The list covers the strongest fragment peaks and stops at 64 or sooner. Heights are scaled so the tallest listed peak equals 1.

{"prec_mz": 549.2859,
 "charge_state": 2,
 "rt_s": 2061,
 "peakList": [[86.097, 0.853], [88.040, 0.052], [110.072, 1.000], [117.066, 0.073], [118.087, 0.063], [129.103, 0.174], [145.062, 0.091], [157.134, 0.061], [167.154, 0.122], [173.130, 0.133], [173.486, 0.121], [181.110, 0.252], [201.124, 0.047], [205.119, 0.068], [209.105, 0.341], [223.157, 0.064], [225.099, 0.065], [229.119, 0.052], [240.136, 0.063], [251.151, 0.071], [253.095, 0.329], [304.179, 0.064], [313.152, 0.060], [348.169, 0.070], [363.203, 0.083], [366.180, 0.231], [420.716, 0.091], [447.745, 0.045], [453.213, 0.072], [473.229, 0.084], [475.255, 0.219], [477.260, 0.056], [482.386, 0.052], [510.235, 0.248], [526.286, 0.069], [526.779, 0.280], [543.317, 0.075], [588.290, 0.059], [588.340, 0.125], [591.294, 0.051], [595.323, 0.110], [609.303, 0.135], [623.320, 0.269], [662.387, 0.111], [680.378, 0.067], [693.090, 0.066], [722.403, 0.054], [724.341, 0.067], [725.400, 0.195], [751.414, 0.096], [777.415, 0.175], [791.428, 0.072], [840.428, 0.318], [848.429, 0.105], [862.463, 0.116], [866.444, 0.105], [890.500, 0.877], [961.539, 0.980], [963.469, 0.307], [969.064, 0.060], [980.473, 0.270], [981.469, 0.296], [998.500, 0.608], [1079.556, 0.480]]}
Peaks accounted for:
118.087 → y1 +V
475.255 → y4 +KDN
588.340 → y5 +L
725.400 → y6 +H
363.203 → y6 2+
840.428 → y7 +D
420.716 → y7 2+
477.260 → y8 2+ +I
145.062 → b2 +GS
510.235 → b5 +IDH
623.320 → b6 +L
751.414 → b7 +K
866.444 → b8 +D
240.136 → b3-H2O
848.429 → b8-H2O
963.469 → b9-NH3
117.066 → a2
595.323 → a6
366.180 → int(IDH)
453.213 → int(SIDH)
86.097 → imm L/I
88.040 → imm D
110.072 → imm H
Likeliest peptide: GSIDHLKDNV (confidence 0.99)
Modified residues: none
Error: +5.4 ppm
Share of listed intensity explained: 40%
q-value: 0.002
Measured neutral mass: 1096.557 Da

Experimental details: Species: Homo sapiens. Sample details: run type: fraction series; strain: SK-N-MC expressing HLA-A*02:01; material: cells; health: Ewing sarcoma; treatment: untreated; extract: HLA class I peptides (bb7.2 immunoprecipitation); fraction: 3. Digestion enzyme: none used. Mass spectrometer used: Orbitrap Fusion.